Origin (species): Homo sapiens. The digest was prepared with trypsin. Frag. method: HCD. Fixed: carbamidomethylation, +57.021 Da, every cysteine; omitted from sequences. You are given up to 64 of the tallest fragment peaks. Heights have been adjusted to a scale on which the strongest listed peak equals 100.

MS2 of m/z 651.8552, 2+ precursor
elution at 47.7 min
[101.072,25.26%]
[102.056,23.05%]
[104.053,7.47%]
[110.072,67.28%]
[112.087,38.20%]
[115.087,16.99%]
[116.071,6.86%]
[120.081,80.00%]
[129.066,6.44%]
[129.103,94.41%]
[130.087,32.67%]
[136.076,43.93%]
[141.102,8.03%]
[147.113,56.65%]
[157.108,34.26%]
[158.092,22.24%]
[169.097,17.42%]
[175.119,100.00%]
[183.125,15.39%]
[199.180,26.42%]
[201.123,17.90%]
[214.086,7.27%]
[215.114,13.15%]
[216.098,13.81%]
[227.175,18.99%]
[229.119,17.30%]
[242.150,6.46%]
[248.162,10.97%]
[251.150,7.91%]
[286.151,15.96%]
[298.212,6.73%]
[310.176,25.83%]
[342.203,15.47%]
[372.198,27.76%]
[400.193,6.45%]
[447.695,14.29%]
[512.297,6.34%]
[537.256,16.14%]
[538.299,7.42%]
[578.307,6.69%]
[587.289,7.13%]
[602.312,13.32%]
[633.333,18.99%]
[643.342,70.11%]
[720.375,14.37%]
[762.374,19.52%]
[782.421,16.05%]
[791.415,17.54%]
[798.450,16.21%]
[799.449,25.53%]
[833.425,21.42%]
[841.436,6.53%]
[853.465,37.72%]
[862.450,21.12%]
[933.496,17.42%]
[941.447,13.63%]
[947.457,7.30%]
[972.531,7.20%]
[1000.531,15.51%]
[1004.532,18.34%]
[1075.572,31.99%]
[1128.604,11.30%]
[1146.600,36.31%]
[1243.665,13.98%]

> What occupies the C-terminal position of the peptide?
Arginine, symbol R.

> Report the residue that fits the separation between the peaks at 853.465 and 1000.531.
Peak-to-peak difference 147.066; matches phenylalanine (F), residue mass 147.068.

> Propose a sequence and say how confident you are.
* RAAAAAAAAGAFAGR (prob. 99%)

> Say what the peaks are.
175.12 -> y1; 578.31 -> y6; 720.38 -> y8; 791.42 -> y9; 862.45 -> y10; 933.50 -> y11; 1004.53 -> y12; 1075.57 -> y13; 1146.60 -> y14; 512.30 -> b6; 782.42 -> b10; 853.47 -> b11; 1000.53 -> b12; 1128.60 -> b14; 157.11 -> y1-H2O; 158.09 -> y1-NH3; 215.11 -> y2-NH3; 286.15 -> y3-NH3; 643.34 -> prec-NH3(2+); 112.09 -> R-NH3 immonium; 120.08 -> F immonium

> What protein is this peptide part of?
Solute carrier family 15 member 4 (SLC15A4, Q8N697), residues 19 to 33.

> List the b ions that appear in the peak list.
b6, b10, b11, b12 and b14.

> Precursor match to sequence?
Since the calculated m/z is 651.8549, the error works out to +0.4 ppm.

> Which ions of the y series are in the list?
y1, y6, y8, y9, y10, y11, y12, y13 and y14.